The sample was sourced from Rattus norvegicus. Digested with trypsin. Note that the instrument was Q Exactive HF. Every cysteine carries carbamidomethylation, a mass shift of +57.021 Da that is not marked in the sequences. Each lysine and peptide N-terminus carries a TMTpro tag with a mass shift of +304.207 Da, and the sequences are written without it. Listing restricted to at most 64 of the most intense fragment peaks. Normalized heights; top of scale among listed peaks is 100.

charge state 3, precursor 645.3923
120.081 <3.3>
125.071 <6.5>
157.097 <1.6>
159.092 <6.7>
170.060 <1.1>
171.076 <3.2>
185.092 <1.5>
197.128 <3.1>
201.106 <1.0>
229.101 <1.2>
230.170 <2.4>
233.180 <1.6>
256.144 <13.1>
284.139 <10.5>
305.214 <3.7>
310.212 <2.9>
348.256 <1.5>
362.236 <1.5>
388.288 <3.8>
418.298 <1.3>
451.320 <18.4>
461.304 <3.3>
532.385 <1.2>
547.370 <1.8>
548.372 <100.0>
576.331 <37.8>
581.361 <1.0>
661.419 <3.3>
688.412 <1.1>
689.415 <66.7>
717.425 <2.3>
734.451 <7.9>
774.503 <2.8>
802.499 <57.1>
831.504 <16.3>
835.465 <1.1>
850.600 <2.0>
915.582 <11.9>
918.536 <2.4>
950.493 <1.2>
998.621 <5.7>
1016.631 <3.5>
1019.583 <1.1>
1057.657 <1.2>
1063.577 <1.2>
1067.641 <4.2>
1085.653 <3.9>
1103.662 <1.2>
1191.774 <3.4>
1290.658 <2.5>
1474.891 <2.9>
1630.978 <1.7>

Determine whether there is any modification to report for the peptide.
The answer is no.

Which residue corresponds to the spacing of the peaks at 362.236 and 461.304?
Taking the difference yields 99.068, in agreement with valine (V), residue mass 99.068.

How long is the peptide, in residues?
Residues: 12.

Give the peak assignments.
451.32 y1 +K, 548.37 y2 +P, 734.45 y3 +W, 831.50 y4 +P, 918.54 y5 +S, 1019.58 y6 +T, 362.24 b1 +G, 461.30 b2 +V, 576.33 b3 +D, 689.42 b4 +I, 802.50 b5 +L, 915.58 b6 +L, 1016.63 b7 +T, 1103.66 b8 +S, 717.43 y3-NH3, 998.62 b7-H2O, 1085.65 b8-H2O, 661.42 a4, 774.50 a5, 157.10 internal-SP-CO, 185.09 internal-SP, 256.14 internal-PW-CO, 284.14 internal-PW, 159.09 imm. W, 305.21 intact tag

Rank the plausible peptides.
* GVDILLTSPWPK [99%]

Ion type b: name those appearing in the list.
b1, b2, b3, b4, b5, b6, b7 and b8.